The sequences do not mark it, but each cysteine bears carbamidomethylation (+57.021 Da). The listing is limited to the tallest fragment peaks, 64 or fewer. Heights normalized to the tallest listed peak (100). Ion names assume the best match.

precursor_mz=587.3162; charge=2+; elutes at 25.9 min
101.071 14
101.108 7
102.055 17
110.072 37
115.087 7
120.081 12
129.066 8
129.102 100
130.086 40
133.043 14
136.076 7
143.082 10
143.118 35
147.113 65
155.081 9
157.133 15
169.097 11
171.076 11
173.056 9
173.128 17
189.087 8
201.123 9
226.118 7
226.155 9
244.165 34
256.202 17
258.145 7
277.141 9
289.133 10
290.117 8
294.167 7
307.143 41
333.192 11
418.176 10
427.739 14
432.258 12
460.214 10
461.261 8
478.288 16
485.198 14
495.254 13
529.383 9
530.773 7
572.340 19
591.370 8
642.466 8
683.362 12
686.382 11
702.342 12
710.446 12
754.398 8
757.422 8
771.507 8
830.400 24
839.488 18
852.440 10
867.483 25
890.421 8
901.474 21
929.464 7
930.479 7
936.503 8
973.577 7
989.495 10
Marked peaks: K immonium 101.108; E immonium 102.055; H immonium 110.072; F immonium 120.081; y1-18 129.102; y1-17 130.086; C(cam) immonium 133.043; y1 147.113; a2 157.133; y2-18 289.133; y2-17 290.117; y2 307.143; y3-18 418.176; b4-17 461.261; b4 478.288; y7^2 495.254; y8^2 530.773; b5 591.370; a7 839.488; y6 852.440; b7 867.483; y7 989.495
Possible peptides:
* LAHRLFECK (confidence 99%)
PTMs: only the fixed ones; Elemental formula: C52H84N16O13S; Monoisotopic mass: 1172.6124 Da; Mass error: +4.6 ppm; Matched intensity: 50%; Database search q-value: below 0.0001; From protein: Glutathione reductase, mitochondrial (Gsr, P47791); Protein's organism: Mus musculus; Measured neutral mass: 1172.618 Da; Order not shown by the fragments: F6-E7

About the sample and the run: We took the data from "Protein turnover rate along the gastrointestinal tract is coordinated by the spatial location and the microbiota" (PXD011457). Sample species: Mus musculus. Recorded for this sample: fraction: SAX fraction pH 11. The sample was digested using trypsin. Dissociation method: HCD.